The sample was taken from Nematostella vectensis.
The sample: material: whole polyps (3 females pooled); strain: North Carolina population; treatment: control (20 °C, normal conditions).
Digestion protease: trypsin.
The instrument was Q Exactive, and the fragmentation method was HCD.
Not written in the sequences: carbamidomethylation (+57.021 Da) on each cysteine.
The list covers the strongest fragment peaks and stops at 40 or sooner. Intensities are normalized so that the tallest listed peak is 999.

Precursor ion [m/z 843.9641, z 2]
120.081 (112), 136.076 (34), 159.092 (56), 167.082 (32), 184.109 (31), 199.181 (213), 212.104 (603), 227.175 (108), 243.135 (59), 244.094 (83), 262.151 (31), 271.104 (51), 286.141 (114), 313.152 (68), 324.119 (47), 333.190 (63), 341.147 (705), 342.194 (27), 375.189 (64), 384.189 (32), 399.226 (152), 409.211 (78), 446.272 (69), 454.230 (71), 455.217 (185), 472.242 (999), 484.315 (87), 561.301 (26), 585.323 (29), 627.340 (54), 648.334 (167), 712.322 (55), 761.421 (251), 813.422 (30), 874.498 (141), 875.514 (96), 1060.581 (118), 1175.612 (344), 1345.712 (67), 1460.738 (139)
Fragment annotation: y2 = 262.151; y3 = 333.190; y4 = 446.272; y5 = 561.301; y6 = 648.334; y7 = 761.421; y8 = 874.498; y9 = 1060.581; y10 = 1175.612; y12 = 1345.712; y13 = 1460.738; b2 = 227.175; b4 = 399.226; b6 = 627.340; b7 = 813.422; a2 = 199.181; internal-LDG = 286.141; imm. W = 159.092
What it could be:
1. LLDGIDWIISDIASR (high)
Modifications: none
Chemical formula: C76H123N19O24
Calculated mass: 1685.8988 Da
Mass error: +8.8 ppm
Share of listed intensity explained: 38%
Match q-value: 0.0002
Protein match: ADP-ribosylation factor-like protein 2 (NEMVEDRAFT_v1g131042, A7STE6)
Measured neutral mass: 1685.914 Da